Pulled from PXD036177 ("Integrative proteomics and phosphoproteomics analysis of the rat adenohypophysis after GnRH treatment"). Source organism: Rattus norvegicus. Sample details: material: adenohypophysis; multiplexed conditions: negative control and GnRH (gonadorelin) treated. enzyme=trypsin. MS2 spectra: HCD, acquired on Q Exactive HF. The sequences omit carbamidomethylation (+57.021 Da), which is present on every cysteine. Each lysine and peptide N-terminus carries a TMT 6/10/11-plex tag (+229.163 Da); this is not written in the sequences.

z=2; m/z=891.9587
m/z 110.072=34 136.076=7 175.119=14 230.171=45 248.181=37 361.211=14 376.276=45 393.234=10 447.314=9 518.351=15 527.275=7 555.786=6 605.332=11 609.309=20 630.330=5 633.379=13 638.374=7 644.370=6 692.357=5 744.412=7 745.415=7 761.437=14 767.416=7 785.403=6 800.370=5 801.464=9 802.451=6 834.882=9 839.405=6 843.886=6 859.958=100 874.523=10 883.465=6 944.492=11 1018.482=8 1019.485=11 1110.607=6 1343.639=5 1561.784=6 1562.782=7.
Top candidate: YTDM(ox)FIEFDK
Assignment confidence: 99%
Could also be: nothing close
PTMs: oxidation on M4
Formula: C77[13C]8H125N13[15N]2O24S
Calculated monoisotopic mass: 1781.8952 Da
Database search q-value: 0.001
Specificity: one end was not made by the enzyme
Peak labels: {"859.958": "prec-CH4SO++", "230.171": "tag ion", "376.276": "y1+", "609.309": "b3+", "393.234": "b1+", "136.076": "Imm-Y", "638.374": "y3+", "767.416": "y4+", "1110.607": "y7-CH4SO+", "1343.639": "b9-CH4SO+"}